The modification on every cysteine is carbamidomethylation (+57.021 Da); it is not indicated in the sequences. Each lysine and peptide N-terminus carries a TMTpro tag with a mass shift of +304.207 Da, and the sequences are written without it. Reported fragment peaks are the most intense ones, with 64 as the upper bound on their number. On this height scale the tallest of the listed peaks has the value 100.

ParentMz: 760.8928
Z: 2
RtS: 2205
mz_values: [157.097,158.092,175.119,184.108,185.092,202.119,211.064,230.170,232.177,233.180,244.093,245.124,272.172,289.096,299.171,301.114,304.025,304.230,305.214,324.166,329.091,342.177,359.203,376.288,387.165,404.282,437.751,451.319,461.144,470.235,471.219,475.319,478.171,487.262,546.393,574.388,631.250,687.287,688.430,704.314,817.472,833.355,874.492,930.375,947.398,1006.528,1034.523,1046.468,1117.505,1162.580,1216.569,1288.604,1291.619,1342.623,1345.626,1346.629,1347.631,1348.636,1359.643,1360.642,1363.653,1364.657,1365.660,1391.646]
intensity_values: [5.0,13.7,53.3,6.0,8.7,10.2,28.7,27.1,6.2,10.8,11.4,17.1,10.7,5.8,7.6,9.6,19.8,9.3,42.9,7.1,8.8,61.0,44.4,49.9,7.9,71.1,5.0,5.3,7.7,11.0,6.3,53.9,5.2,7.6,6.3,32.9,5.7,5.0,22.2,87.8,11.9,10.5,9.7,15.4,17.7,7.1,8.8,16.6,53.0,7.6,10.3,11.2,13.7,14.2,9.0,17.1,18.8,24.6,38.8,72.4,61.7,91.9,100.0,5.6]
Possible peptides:
* VAVNEGCQPSR	0.99
Modified residues: only the fixed ones
Bond coverage: 9 of 10
Source protein: Filamin B (Flnb, A0A0G2JXT8)
Position in protein: 1320-1330
Residues whose order the peaks leave open: P9-S10
Explained peaks: 157.097 int PS-CO, 158.092 y1-NH3, 175.119 y1, 185.092 int PS, 244.093 int NE, 245.124 y2-NH3, 289.096 int CQ, 301.114 int NEG, 305.214 whole tag, 342.177 y3-NH3, 359.203 y3, 376.288 a1, 404.282 b1, 461.144 int NEGC, 470.235 y4-NH3, 475.319 b2, 487.262 y4, 546.393 a3, 574.388 b3, 687.287 y6-NH3, 688.430 b4, 704.314 y6, 817.472 b5, 833.355 y7, 874.492 b6, 930.375 y8-NH3, 947.398 y8, 1006.528 a7, 1034.523 b7, 1046.468 y9, 1117.505 y10, 1162.580 b8

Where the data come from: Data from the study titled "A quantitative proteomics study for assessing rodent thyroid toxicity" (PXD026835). The sample was obtained from Rattus norvegicus. Sample conditions: strain: Wistar (RjHan:WI), male; material: liver; fraction: 2. Digestion protease: trypsin. Tandem mass spectra were obtained on Q Exactive HF by means of HCD fragmentation.